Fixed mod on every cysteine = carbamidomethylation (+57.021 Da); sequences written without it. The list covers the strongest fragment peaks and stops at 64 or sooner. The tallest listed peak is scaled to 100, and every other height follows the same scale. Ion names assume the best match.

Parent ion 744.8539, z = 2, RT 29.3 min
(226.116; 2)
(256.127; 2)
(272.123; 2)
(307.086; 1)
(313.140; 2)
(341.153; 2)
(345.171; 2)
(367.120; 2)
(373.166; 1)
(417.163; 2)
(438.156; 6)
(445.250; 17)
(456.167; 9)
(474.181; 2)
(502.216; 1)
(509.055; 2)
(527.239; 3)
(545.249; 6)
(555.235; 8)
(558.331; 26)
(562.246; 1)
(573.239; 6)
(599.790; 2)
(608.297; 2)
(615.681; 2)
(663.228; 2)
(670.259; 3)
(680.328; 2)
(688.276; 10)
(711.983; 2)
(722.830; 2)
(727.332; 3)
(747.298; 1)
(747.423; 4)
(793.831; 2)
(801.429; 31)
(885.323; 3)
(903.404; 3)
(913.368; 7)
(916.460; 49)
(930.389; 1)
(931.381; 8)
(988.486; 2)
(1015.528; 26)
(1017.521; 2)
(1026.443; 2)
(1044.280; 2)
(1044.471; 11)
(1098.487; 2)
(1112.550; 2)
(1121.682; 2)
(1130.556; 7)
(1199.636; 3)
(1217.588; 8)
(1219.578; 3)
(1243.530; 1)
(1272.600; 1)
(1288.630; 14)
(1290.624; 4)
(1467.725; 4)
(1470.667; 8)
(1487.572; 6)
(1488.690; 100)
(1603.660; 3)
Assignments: 916.460 = y(8), 801.429 = y(7), 558.331 = y(5), 1015.528 = y(9), 445.250 = y(4), 1288.630 = y(12), 688.276 = b(7), 456.167 = b(5)-H2O, 1217.588 = y(11), 555.235 = b(6)-H2O, 931.381 = b(9), 913.368 = b(9)-H2O, 1130.556 = y(10), 670.259 = b(7)-H2O, 1026.443 = b(10)-H2O, 417.163 = int SDVD, 272.123 = b(3), 474.181 = b(5), 680.328 = y(13)(2+), 1112.550 = y(10)-H2O
Assignment: EAASDVDGWIAQAR (99%)
Formula: C63H97N19O23
Monoisotopic mass: 1487.7005 Da
Precursor error: -4.8 ppm
Matched intensity: 52%
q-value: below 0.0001
Source protein: ZW10 C-terminal helical domain-containing protein (PDIGIT_LOCUS14769, A0A9W4XUW9)
Protein positions: 63-76

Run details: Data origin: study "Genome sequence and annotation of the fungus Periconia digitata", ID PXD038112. Source organism: Periconia digitata. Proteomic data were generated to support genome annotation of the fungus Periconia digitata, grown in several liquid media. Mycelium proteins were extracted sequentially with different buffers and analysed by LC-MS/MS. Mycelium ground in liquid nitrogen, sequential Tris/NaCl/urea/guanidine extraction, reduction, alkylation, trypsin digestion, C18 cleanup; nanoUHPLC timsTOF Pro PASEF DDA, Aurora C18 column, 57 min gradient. The protein sample was treated with trypsin for digestion. These spectra were measured on timsTOF Pro.